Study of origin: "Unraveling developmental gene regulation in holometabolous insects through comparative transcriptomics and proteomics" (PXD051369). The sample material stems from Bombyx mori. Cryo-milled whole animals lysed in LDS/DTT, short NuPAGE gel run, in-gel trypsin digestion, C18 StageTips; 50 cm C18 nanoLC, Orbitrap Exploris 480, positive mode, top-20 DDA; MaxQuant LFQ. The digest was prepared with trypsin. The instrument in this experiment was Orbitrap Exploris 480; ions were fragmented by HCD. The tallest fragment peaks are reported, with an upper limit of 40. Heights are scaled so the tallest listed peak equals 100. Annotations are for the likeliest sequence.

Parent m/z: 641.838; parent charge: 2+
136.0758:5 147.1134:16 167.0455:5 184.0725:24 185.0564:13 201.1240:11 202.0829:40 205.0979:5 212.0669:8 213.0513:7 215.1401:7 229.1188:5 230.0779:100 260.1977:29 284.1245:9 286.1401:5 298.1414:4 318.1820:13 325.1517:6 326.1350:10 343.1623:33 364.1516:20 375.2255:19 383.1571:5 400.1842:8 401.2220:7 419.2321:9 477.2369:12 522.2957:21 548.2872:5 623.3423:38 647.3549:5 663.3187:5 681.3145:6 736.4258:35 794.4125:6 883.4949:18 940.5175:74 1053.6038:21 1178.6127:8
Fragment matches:
ion	m/z
y1	147.1134
y2	260.1977
y3	375.2255
y4	522.2957
y5	623.3423
y6	736.4258
y7	883.4949
y8	940.5175
y9	1053.6038
b2	230.0779
b3	343.1623
b4	400.1842
b2-H2O	212.0669
b2-NH3	213.0513
b3-H2O	325.1517
b3-NH3	326.1350
b4-NH3	383.1571
a2	202.0829
internal-DL-CO	201.1240
internal-GF	205.0979
internal-LT	215.1401
internal-DL	229.1188
internal-DLG	286.1401
internal-LGF	318.1820
internal-TFD	364.1516
internal-GFLT	419.2321
internal-LTFD	477.2369
Sequences that fit:
* NDLGFLTFDLK, probability 0.99
Elemental formula: C60H91N13O18; Calculated mass: 1281.6605 Da; Share of listed intensity explained: 85%; Bond coverage: 9 of 10; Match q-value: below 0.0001; Protein match: Signal peptidase complex subunit 3 (778464, Q1HQ14); Protein positions: 61-71; Organism: Bombyx mori